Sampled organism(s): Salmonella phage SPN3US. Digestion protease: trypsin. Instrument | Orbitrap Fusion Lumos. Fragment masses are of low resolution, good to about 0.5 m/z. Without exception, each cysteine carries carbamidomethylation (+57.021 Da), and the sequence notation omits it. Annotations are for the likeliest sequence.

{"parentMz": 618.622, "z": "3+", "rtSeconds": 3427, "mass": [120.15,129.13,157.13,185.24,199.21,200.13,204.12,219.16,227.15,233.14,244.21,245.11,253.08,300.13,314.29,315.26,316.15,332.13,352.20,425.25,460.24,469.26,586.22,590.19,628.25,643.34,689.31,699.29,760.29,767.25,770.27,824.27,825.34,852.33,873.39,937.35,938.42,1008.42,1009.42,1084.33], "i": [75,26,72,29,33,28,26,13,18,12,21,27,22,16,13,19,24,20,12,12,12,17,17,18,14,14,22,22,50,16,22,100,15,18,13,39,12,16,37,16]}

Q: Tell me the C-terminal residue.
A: Residue: lysine (K).

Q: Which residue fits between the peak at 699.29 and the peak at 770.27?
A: For a gap of 70.98, the match is alanine (A), with residue mass 71.04.

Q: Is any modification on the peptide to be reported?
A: Yep: oxidation on M12.

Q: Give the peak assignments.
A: [(204.12, "y2"), (332.13, "y3"), (460.24, "y4"), (767.25, "y6"), (824.27, "y7"), (937.35, "y8"), (469.26, "y8²⁺"), (1084.33, "y9"), (300.13, "b3"), (628.25, "b6"), (699.29, "b7"), (770.27, "b8"), (129.13, "y1-H2O"), (157.13, "a2"), (120.15, "imm(F)"), (825.34, "y7 iso1"), (938.42, "y8 iso1")]

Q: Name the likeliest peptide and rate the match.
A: ALDEAQAAFLGM[+15.9949]CQQGK [0.99]

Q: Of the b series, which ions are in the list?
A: b3, b6, b7 and b8.

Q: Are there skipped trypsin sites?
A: Missed sites: 0.

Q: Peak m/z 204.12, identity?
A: The peak at m/z 204.12 belongs to y2, i.e. the last 2 residues (GK), charge 1+.